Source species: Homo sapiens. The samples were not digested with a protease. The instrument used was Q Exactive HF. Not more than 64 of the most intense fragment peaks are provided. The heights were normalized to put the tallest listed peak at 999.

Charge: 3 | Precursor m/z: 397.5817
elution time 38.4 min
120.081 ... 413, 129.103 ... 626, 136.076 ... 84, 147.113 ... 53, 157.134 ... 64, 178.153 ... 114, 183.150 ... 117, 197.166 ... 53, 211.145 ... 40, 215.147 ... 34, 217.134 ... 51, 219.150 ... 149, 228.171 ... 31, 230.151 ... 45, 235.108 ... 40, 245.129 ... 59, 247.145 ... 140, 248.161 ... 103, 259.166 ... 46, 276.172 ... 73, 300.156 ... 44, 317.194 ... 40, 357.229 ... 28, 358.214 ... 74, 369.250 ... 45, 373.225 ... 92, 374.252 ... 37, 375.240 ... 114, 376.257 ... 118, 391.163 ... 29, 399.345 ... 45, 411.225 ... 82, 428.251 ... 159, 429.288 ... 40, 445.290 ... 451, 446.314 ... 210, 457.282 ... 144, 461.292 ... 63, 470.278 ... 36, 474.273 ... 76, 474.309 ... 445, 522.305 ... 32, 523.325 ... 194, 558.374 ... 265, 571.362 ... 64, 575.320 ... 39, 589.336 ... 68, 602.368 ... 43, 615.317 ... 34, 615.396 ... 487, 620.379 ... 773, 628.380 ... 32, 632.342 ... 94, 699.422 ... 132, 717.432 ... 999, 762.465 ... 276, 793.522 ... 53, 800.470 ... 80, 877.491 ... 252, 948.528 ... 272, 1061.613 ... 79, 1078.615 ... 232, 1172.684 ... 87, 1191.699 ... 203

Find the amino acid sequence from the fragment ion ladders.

Neutral precursor mass: 1189.723 Da, from m/z 397.5817 at charge 3+.

y ladder from the C-terminus, baseline water + proton = 19.018:
y1 147.113: +128.095 = K
y2 248.161: +101.048 = T
y3 376.257: +128.096 = K
y4 523.325: +147.068 = F
y5 620.379: +97.054 = P
y6 717.432: +97.053 = P
Last y ion to MH+: 473.30 = a gap of unknown composition

From the N-terminus, the b series, with one proton (1.007) as its origin:
b2 228.171: +227.164 = a gap that fits K + V (order open)
b3 375.240: +147.069 = F
b4 474.309: +99.069 = V
b5 571.362: +97.053 = P

These singly charged ions give only part of the sequence: {227.164}FVPPFKTK.

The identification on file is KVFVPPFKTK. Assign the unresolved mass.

227.164 = KV (calculated 227.163)
Whole peptide: calculated 1189.722 Da, measured 1189.723.

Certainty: 0.99
What each peak is: imm. F 120.081, y1-H2O 129.103, y1 147.113, b2-NH3 211.145, internal PF-CO 217.134, internal VF-CO 219.150, b2 228.171, y2-H2O 230.151, internal PF 245.129, internal VF 247.145, y2 248.161, internal FK 276.172, b3-H2O 357.229, b3-NH3 358.214, internal PFK 373.225, b3 375.240, y3 376.257, a4 446.314, b4-NH3 457.282, internal PPFK 470.278, internal PFKT 474.273, b4 474.309, y4 523.325, b5 571.362, y5-H2O 602.368, y5 620.379, y6-H2O 699.422, y6 717.432
Another precursor seems to contribute: KLADFGLARAK [z=3] - y3 374.252, b4 428.251, y4 445.290, y5 558.374, b5 575.320, y6 615.396, b6 632.342, y7 762.465, y8 877.491, y9 948.528, y10 1061.613